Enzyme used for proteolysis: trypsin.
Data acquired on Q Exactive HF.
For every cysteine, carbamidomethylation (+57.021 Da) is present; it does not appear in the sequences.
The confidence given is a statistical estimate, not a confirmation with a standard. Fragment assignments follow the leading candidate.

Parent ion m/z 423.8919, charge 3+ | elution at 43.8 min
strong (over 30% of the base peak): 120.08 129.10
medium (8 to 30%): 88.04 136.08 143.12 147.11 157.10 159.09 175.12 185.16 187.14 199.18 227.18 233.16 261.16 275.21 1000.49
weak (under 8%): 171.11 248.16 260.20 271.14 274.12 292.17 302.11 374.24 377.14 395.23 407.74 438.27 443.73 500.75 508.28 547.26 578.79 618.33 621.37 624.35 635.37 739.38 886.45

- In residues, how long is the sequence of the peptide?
  Peptide length = 10 residues.

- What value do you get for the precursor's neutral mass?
  It comes to 1268.654 Da, via (m/z − 1.00728) × 3.

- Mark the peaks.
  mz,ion
129.10,y1-H2O
120.08,imm(F)
147.11,y1
136.08,imm(Y)
159.09,imm(W)
157.10,int(GV)
88.04,imm(D)
143.12,a2
275.21,y2
1000.49,y7
739.38,y5
171.11,b2
271.14,int(GVN)
438.27,y3
886.45,y6
624.35,y4
292.17,int(YK)
274.12,int(DW-CO)
302.11,int(DW)
500.75,y7 2+
578.79,y9 2+
377.14,int(NFD)
443.73,y6 2+

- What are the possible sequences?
  LGVNFDWYKK (high)

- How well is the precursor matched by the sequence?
  The mass error is -1.2 ppm, as the calculated m/z is 423.8924.